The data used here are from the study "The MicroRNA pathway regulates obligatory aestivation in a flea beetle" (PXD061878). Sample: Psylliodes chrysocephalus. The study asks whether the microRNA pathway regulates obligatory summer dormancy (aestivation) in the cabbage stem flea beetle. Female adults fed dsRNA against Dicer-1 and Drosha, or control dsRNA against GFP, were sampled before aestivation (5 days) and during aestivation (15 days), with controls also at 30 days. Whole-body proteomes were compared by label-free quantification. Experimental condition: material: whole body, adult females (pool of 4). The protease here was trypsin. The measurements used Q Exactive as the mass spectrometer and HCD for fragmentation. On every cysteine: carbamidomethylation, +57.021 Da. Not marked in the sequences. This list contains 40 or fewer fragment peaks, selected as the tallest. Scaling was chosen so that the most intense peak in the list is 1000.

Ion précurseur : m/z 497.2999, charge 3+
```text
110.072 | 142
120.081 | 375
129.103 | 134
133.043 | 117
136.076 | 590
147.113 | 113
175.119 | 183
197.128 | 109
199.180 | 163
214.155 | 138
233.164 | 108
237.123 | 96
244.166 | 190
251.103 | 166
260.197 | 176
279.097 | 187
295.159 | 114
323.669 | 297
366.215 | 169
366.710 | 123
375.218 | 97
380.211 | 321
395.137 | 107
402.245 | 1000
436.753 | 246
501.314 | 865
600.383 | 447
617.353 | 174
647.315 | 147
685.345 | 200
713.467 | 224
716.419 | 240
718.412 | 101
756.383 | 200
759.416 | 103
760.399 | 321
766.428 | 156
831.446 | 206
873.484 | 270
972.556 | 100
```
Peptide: QLVEHGLLVVGVAR, 90%
Mods: none | From protein: Farnesol dehydrogenase-like (PSYICH_LOCUS7522, A0A9P0CMN1) | Residues: 29-42 | Protein's organism: Psylliodes chrysocephalus | Observed mass: 1488.878 Da | Order not shown by the fragments: Q1-L7, G11-A13
Interpreted peaks: [(110.072, "imm H"), (175.119, "y1"), (214.155, "a2"), (295.159, "b5-H2O++"), (323.669, "b6-H2O++"), (380.211, "b7-H2O++"), (402.245, "y4"), (436.753, "b8-H2O++"), (501.314, "y5"), (600.383, "y6"), (647.315, "b6-NH3"), (713.467, "y7"), (759.416, "b7-H2O"), (760.399, "b7-NH3"), (873.484, "b8-NH3"), (972.556, "b9-NH3")]